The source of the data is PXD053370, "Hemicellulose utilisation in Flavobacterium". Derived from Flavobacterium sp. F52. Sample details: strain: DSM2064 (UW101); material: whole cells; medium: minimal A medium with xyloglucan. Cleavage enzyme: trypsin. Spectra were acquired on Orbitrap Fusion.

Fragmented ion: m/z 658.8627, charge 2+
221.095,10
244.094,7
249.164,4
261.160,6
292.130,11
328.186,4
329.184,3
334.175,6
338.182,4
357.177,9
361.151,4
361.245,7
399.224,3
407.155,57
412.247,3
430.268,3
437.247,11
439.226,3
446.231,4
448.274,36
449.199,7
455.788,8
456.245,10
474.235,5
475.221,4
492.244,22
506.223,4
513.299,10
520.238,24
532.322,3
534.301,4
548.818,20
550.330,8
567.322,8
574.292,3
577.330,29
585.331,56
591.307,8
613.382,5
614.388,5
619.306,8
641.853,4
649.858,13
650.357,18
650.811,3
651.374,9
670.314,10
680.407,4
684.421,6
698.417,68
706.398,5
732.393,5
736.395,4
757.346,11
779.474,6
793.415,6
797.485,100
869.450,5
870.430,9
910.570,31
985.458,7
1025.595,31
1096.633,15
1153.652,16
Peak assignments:
| m/z | ion |
|---|---|
| 361.25 | y3 |
| 448.27 | y4 |
| 585.33 | y5 |
| 698.42 | y6 |
| 797.49 | y7 |
| 910.57 | y8 |
| 455.79 | y8^2+ |
| 1025.60 | y9 |
| 513.30 | y9^2+ |
| 1096.63 | y10 |
| 548.82 | y10^2+ |
| 1153.65 | y11 |
| 577.33 | y11^2+ |
| 292.13 | b3 |
| 407.16 | b4 |
| 520.24 | b5 |
| 619.31 | b6 |
| 732.39 | b7 |
| 869.45 | b8 |
| 430.27 | y4-H2O |
| 567.32 | y5-H2O |
| 680.41 | y6-H2O |
| 779.47 | y7-H2O |
| 492.24 | a5 |
| 591.31 | a6 |
| 649.86 | p-H2O^2+ |
| 244.09 | int(GAD) |
| 328.19 | int(DIV) |
| 338.18 | int(IHS) |
| 357.18 | int(GADI) |
| 399.22 | int(ADIV) |
| 437.25 | int(VIHS) |
| 439.23 | int(HSLT) |
| 650.36 | p-H2O^2+ isotope |
Best match: YGADIVIHSLTK (99%)
Chemical formula: C60H97N15O18
Calculated mass: 1315.7136 Da
Mass error: -2.1 ppm
Observed mass: 1315.711 Da
Residues whose order the peaks leave open: L10-K12
Likely interfering peptide: GYLDLSSSYTGR, charge 2, m/z 659.82; its peaks: b3 334.18, b4 449.20, y6 670.31, y7 757.35, y8 870.43, y9 985.46